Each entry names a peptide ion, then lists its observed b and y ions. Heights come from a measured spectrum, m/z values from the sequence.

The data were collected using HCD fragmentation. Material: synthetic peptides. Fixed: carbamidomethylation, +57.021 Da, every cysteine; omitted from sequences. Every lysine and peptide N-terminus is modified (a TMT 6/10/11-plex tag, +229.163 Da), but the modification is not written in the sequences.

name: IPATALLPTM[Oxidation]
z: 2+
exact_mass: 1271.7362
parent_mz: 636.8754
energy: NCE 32
mz: [166.053, 267.101, 343.254, 364.154, 477.238, 511.344, 612.392, 683.429, 796.513, 909.597, 1107.698]
intensity: [0.180, 0.180, 0.220, 1.000, 0.060, 0.030, 0.060, 0.350, 0.810, 0.770, 0.010]
assignment: ["y1", "y2", "b1", "y3", "y4", "b3", "b4", "b5", "b6", "b7", "b9"]

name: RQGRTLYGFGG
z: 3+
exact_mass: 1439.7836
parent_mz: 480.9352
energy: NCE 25
mz: [133.061, 193.639, 257.669, 280.129, 337.151, 364.230, 414.754, 471.296, 500.214, 552.827, 581.338, 654.872, 683.383, 1055.527]
intensity: [1.000, 0.117, 0.050, 0.133, 0.033, 0.033, 0.017, 0.067, 0.033, 0.117, 0.550, 0.916, 0.217, 0.017]
assignment: ["y2", "b1^2", "b2^2", "y3", "y4", "b4^2", "b5^2", "b6^2", "y5", "b7^2", "b8^2", "b9^2", "b10^2", "y10"]

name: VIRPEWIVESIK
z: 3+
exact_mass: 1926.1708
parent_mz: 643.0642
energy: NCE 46
mz: [299.716, 329.239, 348.242, 376.276, 412.763, 442.323, 489.360, 505.803, 562.345, 576.392, 598.424, 611.879, 676.400, 695.477, 705.434, 719.916, 804.503, 824.519, 917.587, 1010.598, 1103.666, 1123.682, 1222.751, 1329.762, 1351.794, 1438.826]
intensity: [0.080, 0.620, 0.060, 1.000, 0.710, 0.390, 0.270, 0.280, 0.270, 0.480, 0.110, 0.170, 0.250, 0.020, 0.410, 0.080, 0.280, 0.290, 0.090, 0.130, 0.040, 0.090, 0.030, 0.040, 0.070, 0.020]
assignment: ["b3^2", "b1", "b4^2", "y1", "b5^2", "b2", "y2", "b6^2", "b7^2", "y3", "b3", "b8^2", "b9^2", "b4", "y4", "b10^2", "y5", "b5", "y6", "b6", "y7", "b7", "b8", "y9", "b9", "b10"]

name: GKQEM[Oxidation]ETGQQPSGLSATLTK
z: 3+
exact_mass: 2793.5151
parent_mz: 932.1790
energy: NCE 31
mz: [376.276, 451.279, 477.323, 589.318, 590.407, 602.361, 639.842, 668.353, 691.455, 732.382, 762.492, 796.411, 849.524, 888.454, 916.964, 962.608, 973.506, 1017.022, 1019.630, 1106.662, 1203.715, 1278.676, 1331.773, 1463.756, 1591.815]
intensity: [0.200, 0.080, 0.280, 0.080, 0.200, 0.280, 0.080, 0.040, 0.320, 0.320, 0.240, 0.960, 0.520, 0.080, 0.080, 0.080, 0.160, 0.040, 0.160, 0.120, 1.000, 0.040, 0.040, 0.080, 0.120]
assignment: ["y1", "b4^2", "y2", "b6^2", "y3", "y10^2", "b7^2", "b8^2", "y4", "b9^2", "y5", "b10^2", "y6", "b12^2", "b13^2", "y7", "b14^2", "b15^2", "y8", "y9", "y10", "b7", "y11", "b9", "b10"]

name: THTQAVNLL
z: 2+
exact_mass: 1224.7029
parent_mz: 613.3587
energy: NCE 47
mz: [132.102, 245.186, 331.218, 349.195, 384.714, 434.248, 468.277, 569.324, 697.383, 768.420, 867.489]
intensity: [0.030, 0.050, 0.300, 1.000, 0.600, 0.010, 0.550, 0.360, 0.200, 0.120, 0.020]
assignment: ["y1", "y2", "b1", "b4^2", "b5^2", "b6^2", "b2", "b3", "b4", "b5", "b6"]

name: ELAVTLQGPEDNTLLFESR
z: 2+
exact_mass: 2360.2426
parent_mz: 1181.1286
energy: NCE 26
mz: [175.119, 262.151, 359.213, 391.194, 472.297, 538.262, 543.334, 642.402, 651.346, 743.450, 856.534, 979.521, 984.593, 1041.614, 1094.548, 1320.643, 1377.664, 1382.736, 1505.723, 1618.807, 1719.855, 1818.923, 1889.960]
intensity: [0.091, 0.364, 0.455, 0.091, 0.455, 0.182, 1.000, 1.000, 0.182, 0.636, 0.455, 0.636, 0.818, 0.273, 0.091, 0.273, 0.818, 0.182, 0.273, 0.273, 0.455, 0.182, 0.091]
assignment: ["y1", "y2", "b1", "y3", "b2", "y4", "b3", "b4", "y5", "b5", "b6", "y8", "b7", "b8", "y9", "y11", "y12", "b11", "y13", "y14", "y15", "y16", "y17"]

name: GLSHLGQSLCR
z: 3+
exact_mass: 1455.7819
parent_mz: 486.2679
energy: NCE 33
mz: [175.119, 287.192, 312.687, 335.150, 369.229, 397.740, 400.276, 417.219, 448.234, 461.769, 487.308, 505.285, 535.266, 624.367, 663.324, 720.346, 833.430]
intensity: [0.210, 0.020, 0.840, 0.050, 0.110, 0.140, 0.110, 0.030, 0.070, 0.040, 0.750, 0.040, 0.250, 0.440, 0.150, 1.000, 0.310]
assignment: ["y1", "b1", "b4^2", "y2", "b5^2", "b6^2", "b2", "y7^2", "y3", "b7^2", "b3", "b8^2", "y4", "b4", "y5", "y6", "y7"]

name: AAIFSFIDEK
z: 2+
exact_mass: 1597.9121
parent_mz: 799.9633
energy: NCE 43
mz: [301.207, 372.244, 376.276, 485.328, 505.318, 620.345, 632.397, 719.429, 733.429, 866.497, 880.498, 967.530, 979.581, 1094.608, 1114.598, 1223.651, 1227.682, 1298.719]
intensity: [0.620, 1.000, 0.360, 0.500, 0.370, 0.140, 0.230, 0.220, 0.070, 0.060, 0.050, 0.070, 0.020, 0.060, 0.050, 0.010, 0.010, 0.010]
assignment: ["b1", "b2", "y1", "b3", "y2", "y3", "b4", "b5", "y4", "b6", "y5", "y6", "b7", "b8", "y7", "b9", "y8", "y9"]

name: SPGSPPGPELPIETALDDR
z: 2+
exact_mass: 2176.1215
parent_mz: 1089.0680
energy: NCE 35
mz: [175.119, 290.146, 317.202, 405.173, 471.276, 515.264, 518.257, 558.308, 589.294, 655.361, 684.854, 690.342, 761.891, 809.435, 810.417, 819.384, 853.933, 930.971, 932.468, 1029.521, 1035.531, 1142.605, 1148.615, 1271.648, 1358.752, 1368.701, 1425.722, 1487.794, 1522.775, 1619.828, 1706.859, 1763.881, 1860.934, 1887.990]
intensity: [0.530, 0.720, 0.860, 0.070, 0.220, 0.020, 0.080, 0.940, 0.070, 0.060, 0.020, 0.260, 0.100, 0.110, 1.000, 0.090, 0.020, 0.120, 0.040, 0.700, 0.160, 0.300, 0.210, 0.030, 0.020, 0.240, 0.330, 0.060, 0.450, 0.420, 0.050, 0.060, 0.300, 0.040]
assignment: ["y1", "y2", "b1", "y3", "b3", "y9^2", "y4", "b4", "y5", "b5", "y12^2", "y6", "y14^2", "b7", "y15^2", "y7", "y16^2", "y18^2", "y8", "y9", "b9", "y10", "b10", "y11", "b12", "y12", "y13", "b13", "y14", "y15", "y16", "y17", "y18", "b17"]

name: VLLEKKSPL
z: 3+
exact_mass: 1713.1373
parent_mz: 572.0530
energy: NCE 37
mz: [229.155, 316.187, 329.239, 442.323, 515.855, 521.357, 555.407, 580.376, 636.918, 673.445, 684.449, 693.460, 699.986, 743.502, 1030.703, 1159.745]
intensity: [0.279, 0.063, 1.000, 0.494, 0.354, 0.139, 0.253, 0.253, 0.392, 0.203, 0.253, 0.835, 0.051, 0.506, 0.025, 0.025]
assignment: ["y2", "y3", "b1", "b2", "y5^2", "b5^2", "b3", "y6^2", "y7^2", "y4", "b4", "y8^2", "b6^2", "b7^2", "y5", "y6"]

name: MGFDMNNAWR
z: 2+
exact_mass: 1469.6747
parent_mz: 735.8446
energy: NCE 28
mz: [175.119, 361.211, 418.232, 432.235, 546.278, 565.301, 680.328, 791.362, 811.368, 906.389, 925.411, 1039.454, 1053.457, 1110.479, 1296.570]
intensity: [0.400, 0.310, 0.090, 0.040, 0.030, 0.090, 1.000, 0.970, 0.090, 0.090, 0.110, 0.150, 0.050, 0.690, 0.190]
assignment: ["y1", "b1", "b2", "y3", "y4", "b3", "b4", "y6", "b5", "y7", "b6", "b7", "y8", "y9", "b9"]

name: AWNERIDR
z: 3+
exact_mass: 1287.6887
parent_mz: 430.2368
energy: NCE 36
mz: [175.119, 280.169, 290.146, 301.207, 344.690, 401.712, 403.230, 443.740, 487.287, 494.752, 500.282, 557.796, 601.330, 730.372, 886.473, 988.496]
intensity: [1.000, 0.200, 0.230, 0.460, 0.050, 0.050, 0.420, 0.220, 0.280, 0.150, 0.050, 0.300, 0.260, 0.180, 0.030, 0.010]
assignment: ["y1", "y4^2", "y2", "b1", "y5^2", "y6^2", "y3", "b5^2", "b2", "y7^2", "b6^2", "b7^2", "b3", "b4", "b5", "y7"]

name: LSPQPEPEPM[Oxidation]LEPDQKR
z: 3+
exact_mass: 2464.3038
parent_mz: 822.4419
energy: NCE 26
mz: [175.119, 266.692, 330.721, 343.254, 430.286, 436.761, 501.283, 527.339, 532.377, 557.825, 655.398, 660.435, 679.869, 775.462, 792.916, 872.515, 881.493, 905.964, 978.546, 1001.558, 1018.520, 1062.036, 1107.588, 1114.642, 1146.103, 1204.641, 1358.730, 1487.773, 1584.825, 1593.803, 1810.921]
intensity: [0.160, 0.020, 0.510, 0.470, 0.830, 0.550, 0.050, 0.030, 0.020, 0.070, 1.000, 0.260, 0.340, 0.020, 0.210, 0.430, 0.620, 0.120, 0.030, 0.120, 0.060, 0.040, 0.340, 0.130, 0.030, 0.020, 0.080, 0.050, 0.050, 0.020, 0.020]
assignment: ["y1", "y2^2", "y3^2", "b1", "b2", "y5^2", "y6^2", "b3", "y2", "y7^2", "b4", "y3", "y9^2", "y4", "y11^2", "y5", "b6", "y13^2", "b7", "y6", "y15^2", "y16^2", "b8", "y7", "b16^2", "b9", "y9", "y10", "y11", "b12", "y13"]

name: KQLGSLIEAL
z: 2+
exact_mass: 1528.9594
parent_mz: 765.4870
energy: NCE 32
mz: [132.102, 203.139, 332.182, 486.816, 543.358, 587.428, 599.900, 664.421, 699.940, 715.487, 828.571, 885.592, 972.624, 1085.708, 1198.792]
intensity: [0.060, 0.050, 0.020, 0.330, 0.910, 0.030, 0.670, 1.000, 0.360, 0.020, 0.020, 0.010, 0.030, 0.050, 0.030]
assignment: ["y1", "y2", "y3", "b5^2", "b6^2", "b1", "b7^2", "b8^2", "b9^2", "b2", "b3", "b4", "b5", "b6", "b7"]